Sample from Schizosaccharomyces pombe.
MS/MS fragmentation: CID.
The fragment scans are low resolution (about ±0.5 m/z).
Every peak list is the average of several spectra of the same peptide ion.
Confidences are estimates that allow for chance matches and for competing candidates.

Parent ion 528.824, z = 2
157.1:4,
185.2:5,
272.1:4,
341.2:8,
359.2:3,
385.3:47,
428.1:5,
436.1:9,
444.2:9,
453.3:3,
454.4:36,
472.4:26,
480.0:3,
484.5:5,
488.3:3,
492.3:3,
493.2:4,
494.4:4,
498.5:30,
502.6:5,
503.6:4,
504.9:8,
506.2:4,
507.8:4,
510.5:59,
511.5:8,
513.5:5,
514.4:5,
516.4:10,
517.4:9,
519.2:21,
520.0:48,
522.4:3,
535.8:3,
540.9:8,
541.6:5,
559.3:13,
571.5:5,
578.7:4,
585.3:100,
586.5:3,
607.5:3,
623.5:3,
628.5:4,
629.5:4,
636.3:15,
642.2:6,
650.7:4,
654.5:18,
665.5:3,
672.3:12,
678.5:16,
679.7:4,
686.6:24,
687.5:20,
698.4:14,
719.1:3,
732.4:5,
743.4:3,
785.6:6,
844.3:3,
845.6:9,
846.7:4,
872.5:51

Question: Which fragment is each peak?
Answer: y3 = 385.3 | y4 = 498.5 | y5 = 585.3 | y6 = 698.4 | y7 = 785.6 | y8 = 872.5 | b2 = 185.2 | b3 = 272.1 | b4 = 359.2 | b5 = 472.4 | b6 = 559.3 | b7 = 672.3 | b4-H2O = 341.2 | b5-H2O = 454.4 | b7-H2O = 654.5 | a5 = 444.2 | prec-H2O^2 = 520.0

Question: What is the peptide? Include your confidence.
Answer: AISSISLPLR (prob. 0.99)

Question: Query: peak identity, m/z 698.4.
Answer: It is y6 at m/z 698.4: the last 6 residues (ISLPLR), charge 1+.

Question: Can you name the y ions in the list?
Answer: y3, y4, y5, y6, y7 and y8.

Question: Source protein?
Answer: Pre-mRNA-splicing factor spp42 (spp42, O14187), residues 2101 to 2110.